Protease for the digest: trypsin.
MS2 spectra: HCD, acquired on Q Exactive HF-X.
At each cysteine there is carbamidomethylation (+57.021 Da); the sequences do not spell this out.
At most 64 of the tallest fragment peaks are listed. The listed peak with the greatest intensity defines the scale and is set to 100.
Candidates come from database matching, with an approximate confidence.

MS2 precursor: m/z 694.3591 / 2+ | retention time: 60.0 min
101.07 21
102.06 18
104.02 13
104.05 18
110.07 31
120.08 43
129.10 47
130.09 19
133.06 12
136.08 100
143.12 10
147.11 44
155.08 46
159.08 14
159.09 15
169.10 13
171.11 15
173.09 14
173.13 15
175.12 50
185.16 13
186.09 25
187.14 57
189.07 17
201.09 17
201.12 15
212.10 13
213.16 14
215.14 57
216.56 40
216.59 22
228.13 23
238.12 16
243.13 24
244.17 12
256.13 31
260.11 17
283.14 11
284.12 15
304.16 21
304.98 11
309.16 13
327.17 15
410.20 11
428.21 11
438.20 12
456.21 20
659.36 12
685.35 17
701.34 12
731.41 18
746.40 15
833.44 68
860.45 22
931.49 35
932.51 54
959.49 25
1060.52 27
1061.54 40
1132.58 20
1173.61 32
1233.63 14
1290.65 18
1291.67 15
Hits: {"PGTAEVSSILEER": 0.99}
Modifications: none
Theoretical neutral mass: 1386.6991 Da
Intensity explained: 34%
Bond coverage: 10 of 12
Specificity: one end was not made by the enzyme
Residues whose order the peaks leave open: I9-E11
Explained peaks: 102.06 -> immonium E, 155.08 -> b2, 175.12 -> y1, 228.13 -> a3, 238.12 -> b3-H2O, 256.13 -> b3, 304.16 -> y2, 309.16 -> b4-H2O, 327.17 -> b4, 428.21 -> a5, 438.20 -> b5-H2O, 456.21 -> b5, 659.36 -> y5, 685.35 -> prec-H2O^2, 746.40 -> y6, 833.44 -> y7, 932.51 -> y8, 1061.54 -> y9, 1132.58 -> y10, 1233.63 -> y11, 1290.65 -> y12